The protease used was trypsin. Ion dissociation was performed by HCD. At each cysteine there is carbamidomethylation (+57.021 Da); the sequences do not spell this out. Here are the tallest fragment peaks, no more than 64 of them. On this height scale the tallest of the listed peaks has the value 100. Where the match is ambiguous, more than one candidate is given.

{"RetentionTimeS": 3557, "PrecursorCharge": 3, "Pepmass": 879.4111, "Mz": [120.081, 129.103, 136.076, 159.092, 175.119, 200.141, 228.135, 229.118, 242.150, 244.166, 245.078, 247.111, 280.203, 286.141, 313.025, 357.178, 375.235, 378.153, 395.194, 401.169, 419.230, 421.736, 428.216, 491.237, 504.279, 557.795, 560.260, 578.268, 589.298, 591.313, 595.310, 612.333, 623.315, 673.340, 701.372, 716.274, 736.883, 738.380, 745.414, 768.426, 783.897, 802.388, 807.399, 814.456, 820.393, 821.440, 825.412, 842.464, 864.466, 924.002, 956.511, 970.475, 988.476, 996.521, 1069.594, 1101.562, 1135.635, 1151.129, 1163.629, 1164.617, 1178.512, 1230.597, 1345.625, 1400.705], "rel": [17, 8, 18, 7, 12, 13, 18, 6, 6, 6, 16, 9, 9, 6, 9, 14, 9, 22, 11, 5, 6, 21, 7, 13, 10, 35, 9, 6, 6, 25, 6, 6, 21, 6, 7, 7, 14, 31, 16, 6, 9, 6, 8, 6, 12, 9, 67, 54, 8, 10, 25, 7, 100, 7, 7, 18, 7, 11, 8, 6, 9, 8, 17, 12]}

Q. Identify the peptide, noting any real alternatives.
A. M(+15.99)VMISLEGEDGLDEIYSFSESLR (fairly confident, 95%); alternatively MVM(+15.99)ISLEGEDGLDEIYSFSESLR (doubtful, 5%)
The doubt is over which residue is modified.

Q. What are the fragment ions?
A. 120.081 is imm. F, 136.076 is imm. Y, 175.119 is y1, 229.118 is internal-LD, 245.078 is internal-ED, 247.111 is b2, 286.141 is internal-DGL, 375.235 is y3, 378.153 is b3, 401.169 is internal-DGLD, 491.237 is b4, 504.279 is y4, 560.260 is b5-H2O, 578.268 is b5, 591.313 is y5, 673.340 is b6-H2O, 738.380 is y6, 802.388 is b7-H2O, 807.399 is y7-H2O, 820.393 is b7, 825.412 is y7, 970.475 is y8-H2O, 988.476 is y8, 1101.562 is y9, 1178.512 is b11, 1230.597 is y10, 1345.625 is y11

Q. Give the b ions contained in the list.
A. b2, b3, b4, b5, b7 and b11.

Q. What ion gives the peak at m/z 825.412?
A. That peak, m/z 825.412, is y7: the last 7 residues (SFSESLR), charge 1+.

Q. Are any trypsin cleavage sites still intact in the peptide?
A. None.